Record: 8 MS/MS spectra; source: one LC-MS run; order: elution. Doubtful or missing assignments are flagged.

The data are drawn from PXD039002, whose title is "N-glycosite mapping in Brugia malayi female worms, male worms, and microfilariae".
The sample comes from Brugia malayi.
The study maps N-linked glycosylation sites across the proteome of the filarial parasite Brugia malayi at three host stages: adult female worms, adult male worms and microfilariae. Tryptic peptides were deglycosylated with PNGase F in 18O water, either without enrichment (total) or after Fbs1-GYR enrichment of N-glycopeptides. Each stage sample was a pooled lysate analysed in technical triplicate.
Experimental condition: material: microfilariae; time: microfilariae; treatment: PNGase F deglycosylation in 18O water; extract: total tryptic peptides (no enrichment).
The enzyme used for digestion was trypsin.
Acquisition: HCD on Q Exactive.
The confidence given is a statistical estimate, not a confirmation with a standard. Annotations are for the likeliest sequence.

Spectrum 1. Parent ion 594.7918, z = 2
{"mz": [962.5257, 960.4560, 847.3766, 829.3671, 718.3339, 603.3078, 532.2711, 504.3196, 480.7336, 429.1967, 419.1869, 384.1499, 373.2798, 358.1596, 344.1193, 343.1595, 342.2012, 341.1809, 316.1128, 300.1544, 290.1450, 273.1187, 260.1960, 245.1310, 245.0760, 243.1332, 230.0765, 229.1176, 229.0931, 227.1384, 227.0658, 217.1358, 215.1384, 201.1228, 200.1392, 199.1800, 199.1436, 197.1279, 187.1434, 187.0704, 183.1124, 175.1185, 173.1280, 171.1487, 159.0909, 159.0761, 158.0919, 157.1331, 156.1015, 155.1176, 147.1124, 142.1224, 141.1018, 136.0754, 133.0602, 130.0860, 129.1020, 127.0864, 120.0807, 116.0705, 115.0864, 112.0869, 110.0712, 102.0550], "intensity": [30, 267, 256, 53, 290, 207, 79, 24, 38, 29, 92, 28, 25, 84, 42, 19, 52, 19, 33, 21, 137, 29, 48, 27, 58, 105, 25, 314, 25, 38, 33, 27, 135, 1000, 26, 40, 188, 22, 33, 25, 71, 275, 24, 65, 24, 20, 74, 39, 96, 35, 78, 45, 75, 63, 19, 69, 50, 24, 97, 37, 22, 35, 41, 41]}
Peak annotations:
175.12 y1 +R
290.15 y2 +D
419.19 y3 +E
532.27 y4 +I
603.31 y5 +A
718.33 y6 +D
847.38 y7 +E
960.46 y8 +L
480.73 y8++
229.12 b2 +DI
342.20 b3 +L
158.09 y1-NH3
273.12 y2-NH3
829.37 y7-H2O
201.12 a2
159.08 DA-CO internal
187.07 DA internal
215.14 LE-CO internal
227.07 ED-H2O internal
243.13 LE internal
245.08 ED internal
300.15 DAI internal
316.11 EDA internal
358.16 LED internal
429.20 LEDA internal
102.06 imm(E)
112.09 imm(R-NH3)
Likeliest peptide: DILEDAIEDR
How sure: 0.99
Matched intensity: 69%
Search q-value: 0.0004

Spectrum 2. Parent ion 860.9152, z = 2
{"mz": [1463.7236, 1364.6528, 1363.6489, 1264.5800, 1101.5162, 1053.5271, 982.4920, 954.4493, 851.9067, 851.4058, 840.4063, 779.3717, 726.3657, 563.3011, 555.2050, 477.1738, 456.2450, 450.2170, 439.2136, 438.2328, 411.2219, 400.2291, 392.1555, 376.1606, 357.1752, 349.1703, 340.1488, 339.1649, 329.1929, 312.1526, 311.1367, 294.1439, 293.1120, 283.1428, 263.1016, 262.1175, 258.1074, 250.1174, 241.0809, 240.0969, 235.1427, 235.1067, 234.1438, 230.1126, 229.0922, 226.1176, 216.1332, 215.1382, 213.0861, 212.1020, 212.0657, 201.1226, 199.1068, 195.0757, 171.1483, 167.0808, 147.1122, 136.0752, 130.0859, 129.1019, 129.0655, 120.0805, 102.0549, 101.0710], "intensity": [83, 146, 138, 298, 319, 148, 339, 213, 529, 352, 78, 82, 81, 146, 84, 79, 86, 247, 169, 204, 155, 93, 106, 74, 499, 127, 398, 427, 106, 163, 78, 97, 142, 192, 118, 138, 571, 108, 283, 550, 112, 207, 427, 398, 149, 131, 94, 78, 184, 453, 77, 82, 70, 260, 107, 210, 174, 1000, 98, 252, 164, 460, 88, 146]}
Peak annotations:
147.11 y1 +K
234.14 y2 +S
349.17 y3 +D
450.22 y4 +T
563.30 y5 +L
726.37 y6 +Y
840.41 y7 +N
954.45 y8 +N
1101.52 y9 +F
1264.58 y10 +Y
1363.65 y11 +V
258.11 b2 +QE
357.18 b3 +V
456.25 b4 +V
129.10 y1-H2O
130.09 y1-NH3
216.13 y2-H2O
240.10 b2-H2O
241.08 b2-NH3
339.16 b3-H2O
340.15 b3-NH3
438.23 b4-H2O
439.21 b4-NH3
101.07 a1
230.11 a2
851.41 p-H2O++
215.14 LT internal
229.09 NN internal
262.12 FN internal
283.14 YF-CO internal
311.14 YF internal
376.16 FNN internal
392.16 NNY internal
102.05 imm(E)
120.08 imm(F)
136.08 imm(Y)
851.91 p-H2O++ iso1
1364.65 y11 iso1
Likeliest peptide: QEVVYFNNYLTDSK isolated at M+1
How sure: 0.90
Matched intensity: 72%

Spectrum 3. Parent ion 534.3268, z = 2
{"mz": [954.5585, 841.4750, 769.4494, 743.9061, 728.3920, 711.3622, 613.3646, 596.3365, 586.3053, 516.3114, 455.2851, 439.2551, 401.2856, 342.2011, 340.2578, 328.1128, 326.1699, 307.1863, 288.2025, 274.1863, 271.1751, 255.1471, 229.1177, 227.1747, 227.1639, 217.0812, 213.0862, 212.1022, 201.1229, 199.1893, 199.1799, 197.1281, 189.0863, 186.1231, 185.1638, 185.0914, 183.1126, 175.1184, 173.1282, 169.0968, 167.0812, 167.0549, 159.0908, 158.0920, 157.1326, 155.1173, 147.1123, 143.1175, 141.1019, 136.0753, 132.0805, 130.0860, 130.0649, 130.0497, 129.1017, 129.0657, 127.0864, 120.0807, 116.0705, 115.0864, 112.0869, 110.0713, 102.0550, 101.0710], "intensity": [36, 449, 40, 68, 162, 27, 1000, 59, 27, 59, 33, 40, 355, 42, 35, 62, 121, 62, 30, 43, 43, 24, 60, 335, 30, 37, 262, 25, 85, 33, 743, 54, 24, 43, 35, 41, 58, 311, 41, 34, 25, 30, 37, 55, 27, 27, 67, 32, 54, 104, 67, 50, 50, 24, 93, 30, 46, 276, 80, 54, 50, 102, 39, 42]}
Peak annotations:
175.12 y1 +R
288.20 y2 +L
401.29 y3 +L
516.31 y4 +D
613.36 y5 +P
307.19 y5++
728.39 y6 +D
841.48 y7 +L
954.56 y8 +L
227.17 b2 +LL
340.26 b3 +L
455.29 b4 +D
158.09 y1-NH3
271.18 y2-NH3
596.34 y5-NH3
711.36 y6-NH3
199.18 a2
185.09 DP-CO internal
201.12 LD-CO internal
213.09 DP internal
229.12 LD internal
326.17 LDP internal
328.11 DPD internal
342.20 LLD internal
439.26 LLDP internal
112.09 imm(R-NH3)
Likeliest peptide: LLLDPDLLR
How sure: 0.99
Matched intensity: 70%
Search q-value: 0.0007

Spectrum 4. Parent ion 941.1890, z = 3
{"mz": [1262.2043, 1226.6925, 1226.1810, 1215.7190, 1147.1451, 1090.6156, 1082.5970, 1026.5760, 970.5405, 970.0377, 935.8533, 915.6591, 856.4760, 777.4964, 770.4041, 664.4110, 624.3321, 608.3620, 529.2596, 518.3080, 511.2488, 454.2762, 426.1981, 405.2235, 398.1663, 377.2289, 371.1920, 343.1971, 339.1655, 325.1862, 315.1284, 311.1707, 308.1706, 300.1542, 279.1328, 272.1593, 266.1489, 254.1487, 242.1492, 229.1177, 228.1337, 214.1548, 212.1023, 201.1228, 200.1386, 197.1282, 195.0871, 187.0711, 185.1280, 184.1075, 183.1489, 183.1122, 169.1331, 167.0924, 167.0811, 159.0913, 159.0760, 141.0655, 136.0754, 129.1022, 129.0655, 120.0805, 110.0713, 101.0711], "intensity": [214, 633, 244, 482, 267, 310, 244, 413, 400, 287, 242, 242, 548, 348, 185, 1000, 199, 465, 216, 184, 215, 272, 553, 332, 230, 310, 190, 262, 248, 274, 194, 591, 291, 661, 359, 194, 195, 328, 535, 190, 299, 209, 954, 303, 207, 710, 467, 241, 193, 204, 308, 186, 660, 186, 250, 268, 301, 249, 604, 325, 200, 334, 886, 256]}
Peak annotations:
454.28 y4
664.41 y6 +PI
777.50 y7 +L
1215.72 y11
608.36 y11++
856.48 y16++
970.04 y18++ +NL
1026.58 y19++ +I
1090.62 y20++ +Q
1147.15 y21++ +L
1226.18 y23++ +GT
187.07 b2 +AD
300.15 b3 +I
371.19 b4 +A
529.26 b6 +GT
770.40 b8 +LQ
129.10 y1-H2O
511.25 b6-H2O
624.33 b7-H2O
159.08 a2
272.16 a3
343.20 a4
242.15 IAG internal
308.17 IGH internal
311.17 PVN internal
325.19 NLP internal
398.17 NDAP internal
405.22 PIGH internal
426.20 PVND internal
518.31 PIGHI internal
101.07 imm(Q)
110.07 imm(H)
970.54 y18++ iso1
1226.69 y23++ iso1
Likeliest peptide: ADIAGTLQINLPVNDAPNVQLPIGHIK
How sure: 0.90
Matched intensity: 57%
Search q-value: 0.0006

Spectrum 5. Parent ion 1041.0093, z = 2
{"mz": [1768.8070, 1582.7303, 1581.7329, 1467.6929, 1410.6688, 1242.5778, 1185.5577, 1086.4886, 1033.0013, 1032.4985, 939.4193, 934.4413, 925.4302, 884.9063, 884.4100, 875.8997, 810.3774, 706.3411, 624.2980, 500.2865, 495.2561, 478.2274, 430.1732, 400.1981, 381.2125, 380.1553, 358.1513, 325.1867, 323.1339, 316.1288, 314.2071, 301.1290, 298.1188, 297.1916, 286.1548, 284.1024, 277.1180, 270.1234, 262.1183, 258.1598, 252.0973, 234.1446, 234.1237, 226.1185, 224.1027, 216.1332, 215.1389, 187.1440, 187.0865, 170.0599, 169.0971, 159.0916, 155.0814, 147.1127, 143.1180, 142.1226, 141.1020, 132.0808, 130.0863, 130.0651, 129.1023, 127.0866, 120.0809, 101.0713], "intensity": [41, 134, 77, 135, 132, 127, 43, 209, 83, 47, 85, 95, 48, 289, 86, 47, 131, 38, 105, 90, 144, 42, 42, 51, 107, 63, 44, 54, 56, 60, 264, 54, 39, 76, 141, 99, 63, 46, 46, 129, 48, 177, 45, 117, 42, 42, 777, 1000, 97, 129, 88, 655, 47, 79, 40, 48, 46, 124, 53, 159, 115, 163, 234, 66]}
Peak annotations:
147.11 y1 +K
234.14 y2 +S
381.21 y3 +F
495.26 y4 +N
624.30 y5 +E
810.38 y6 +W
939.42 y7 +E
1086.49 y8 +F
1185.56 y9 +V
1242.58 y10 +G
1410.67 y12 +PA
1467.69 y13 +G
1581.73 y14 +N
884.41 y15++ +W
215.14 b2 +TI
314.21 b3 +V
500.29 b4 +W
129.10 y1-H2O
130.09 y1-NH3
216.13 y2-H2O
478.23 y4-NH3
875.90 y15-NH3++
925.43 y16-NH3++
187.14 a2
1032.50 p-NH3++
127.09 GP-CO internal
141.10 PA-CO internal
155.08 GP internal
169.10 PA internal
226.12 GPA internal
234.12 NF-CO internal
258.16 VW-CO internal
262.12 NF internal
277.12 FE internal
286.15 VW internal
298.12 EW-H2O internal
301.13 WN internal
316.13 EW internal
325.19 PAGV internal
358.15 WNG internal
400.20 VWN internal
430.17 WEN internal
120.08 imm(F)
159.09 imm(W)
1033.00 p-NH3++ iso1
1582.73 y14 iso1
Likeliest peptide: TIVWNGPAGVFEWENFSK
How sure: 0.99
Matched intensity: 81%
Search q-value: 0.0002

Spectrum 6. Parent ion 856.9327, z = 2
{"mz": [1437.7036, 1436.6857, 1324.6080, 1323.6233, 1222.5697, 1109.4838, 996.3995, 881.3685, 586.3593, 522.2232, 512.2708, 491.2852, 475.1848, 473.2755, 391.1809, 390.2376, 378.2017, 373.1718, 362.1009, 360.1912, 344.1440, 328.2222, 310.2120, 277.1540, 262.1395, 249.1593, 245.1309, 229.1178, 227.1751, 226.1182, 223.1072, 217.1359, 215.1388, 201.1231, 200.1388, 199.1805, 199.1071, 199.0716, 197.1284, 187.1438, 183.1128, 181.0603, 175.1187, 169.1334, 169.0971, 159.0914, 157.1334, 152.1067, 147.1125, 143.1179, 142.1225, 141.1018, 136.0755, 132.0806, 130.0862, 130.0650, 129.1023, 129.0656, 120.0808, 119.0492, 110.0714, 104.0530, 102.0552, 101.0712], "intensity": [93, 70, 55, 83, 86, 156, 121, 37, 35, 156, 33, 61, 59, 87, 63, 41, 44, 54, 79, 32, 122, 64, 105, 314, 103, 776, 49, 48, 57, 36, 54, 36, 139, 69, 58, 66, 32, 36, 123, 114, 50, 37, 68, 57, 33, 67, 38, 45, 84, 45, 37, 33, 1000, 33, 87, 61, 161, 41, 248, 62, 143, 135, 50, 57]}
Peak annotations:
147.11 y1 +K
262.14 y2 +D
391.18 y3 +E
522.22 y4 +M
881.37 y7 +DMI
996.40 y8 +D
1109.48 y9 +L
1222.57 y10 +L
1323.62 y11 +T
1436.69 y12 +L
277.15 b2 +YI
390.24 b3 +L
491.29 b4 +T
129.10 y1-H2O
130.09 y1-NH3
373.17 y3-H2O
473.28 b4-H2O
586.36 b5-H2O
249.16 a2
187.14 LT-CO internal
197.13 LT-H2O internal
199.18 IL-CO internal
201.12 LD-CO internal
215.14 LT internal
217.14 MI-CO internal
227.18 IL internal
229.12 LD internal
245.13 MI internal
310.21 ILT-H2O internal
328.22 ILT internal
344.14 LDD internal
362.10 DDM internal
475.18 LDDM internal
102.06 imm(E)
104.05 imm(M)
136.08 imm(Y)
Likeliest peptide: YILTLLDDMIMEDK
How sure: 0.90
Matched intensity: 75%
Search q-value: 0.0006

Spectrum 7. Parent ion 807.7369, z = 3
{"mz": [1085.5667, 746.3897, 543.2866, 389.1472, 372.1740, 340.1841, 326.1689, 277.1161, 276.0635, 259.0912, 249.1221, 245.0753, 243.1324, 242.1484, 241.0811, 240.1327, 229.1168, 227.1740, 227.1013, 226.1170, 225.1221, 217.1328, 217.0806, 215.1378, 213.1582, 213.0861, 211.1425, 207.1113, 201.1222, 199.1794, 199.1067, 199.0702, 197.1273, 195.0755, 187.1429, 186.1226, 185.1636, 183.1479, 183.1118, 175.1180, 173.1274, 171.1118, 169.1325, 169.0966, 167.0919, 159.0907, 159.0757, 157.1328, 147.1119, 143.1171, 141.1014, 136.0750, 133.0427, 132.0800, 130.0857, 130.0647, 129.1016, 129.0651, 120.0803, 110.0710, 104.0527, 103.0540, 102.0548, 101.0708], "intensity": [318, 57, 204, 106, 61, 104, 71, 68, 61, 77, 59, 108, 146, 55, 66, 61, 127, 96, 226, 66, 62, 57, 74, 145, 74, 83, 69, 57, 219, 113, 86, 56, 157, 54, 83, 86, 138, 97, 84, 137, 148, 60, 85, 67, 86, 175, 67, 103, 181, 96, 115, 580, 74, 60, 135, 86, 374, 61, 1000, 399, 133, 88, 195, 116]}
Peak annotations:
147.11 y1 +K
746.39 y6
1085.57 y9 +PEL
543.29 y9++
186.12 b2 +GK
129.10 y1-H2O
130.09 y1-NH3
169.10 b2-NH3
340.18 PEL internal
372.17 LEE internal
389.15 C(+57.02)DL internal
102.05 imm(E)
104.05 imm(M)
120.08 imm(F)
133.04 imm(C(cam))
Likeliest peptide: GKC(+57.02)DLLLEEFMPELIEELDK
How sure: 0.60

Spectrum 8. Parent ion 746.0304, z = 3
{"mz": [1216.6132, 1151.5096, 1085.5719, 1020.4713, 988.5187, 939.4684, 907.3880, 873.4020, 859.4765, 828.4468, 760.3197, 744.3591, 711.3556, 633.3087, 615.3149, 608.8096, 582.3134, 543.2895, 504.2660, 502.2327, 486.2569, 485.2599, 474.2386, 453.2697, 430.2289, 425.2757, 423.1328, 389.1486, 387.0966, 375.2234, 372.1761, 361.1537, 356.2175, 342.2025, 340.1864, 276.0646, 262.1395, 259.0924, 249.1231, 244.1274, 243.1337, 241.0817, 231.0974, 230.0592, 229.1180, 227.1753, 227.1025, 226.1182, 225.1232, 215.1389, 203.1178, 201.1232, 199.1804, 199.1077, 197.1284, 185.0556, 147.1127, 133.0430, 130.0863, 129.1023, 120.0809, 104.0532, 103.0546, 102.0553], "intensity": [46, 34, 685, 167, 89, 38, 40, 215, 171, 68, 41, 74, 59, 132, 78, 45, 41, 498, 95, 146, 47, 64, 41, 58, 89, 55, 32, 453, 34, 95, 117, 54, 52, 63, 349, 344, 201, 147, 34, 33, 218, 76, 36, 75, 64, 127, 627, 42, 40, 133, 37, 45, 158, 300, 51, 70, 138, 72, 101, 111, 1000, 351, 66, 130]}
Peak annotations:
147.11 y1 +K
262.14 y2 +D
375.22 y3 +L
504.27 y4 +E
633.31 y5 +E
859.48 y7 +LI
988.52 y8 +E
1085.57 y9 +P
543.29 y9++
1216.61 y10 +M
608.81 y10++
276.06 b2 +C(+57.02)D
389.15 b3 +L
502.23 b4 +L
615.31 b5 +L
744.36 b6 +E
873.40 b7 +E
1020.47 b8 +F
1151.51 b9 +M
129.10 y1-H2O
130.09 y1-NH3
244.13 y2-H2O
486.26 y4-H2O
133.04 a1
361.15 a3
474.24 a4
199.11 PE-CO internal
199.18 LL-CO internal
201.12 DL-CO internal
215.14 LE-CO internal
225.12 LE-H2O internal
227.10 PE internal
227.18 LL internal
229.12 DL internal
231.10 EE-CO internal
241.08 EE-H2O internal
243.13 LE internal
259.09 EE internal
340.19 PEL internal
342.20 DLL internal
356.22 LLE internal
372.18 LEE internal
453.27 PELI internal
485.26 LLEE internal
582.31 PELIE internal
711.36 PELIEE internal
102.06 imm(E)
104.05 imm(M)
120.08 imm(F)
Likeliest peptide: C(+57.02)DLLLEEFMPELIEELDK
How sure: 0.99
Matched intensity: 92%
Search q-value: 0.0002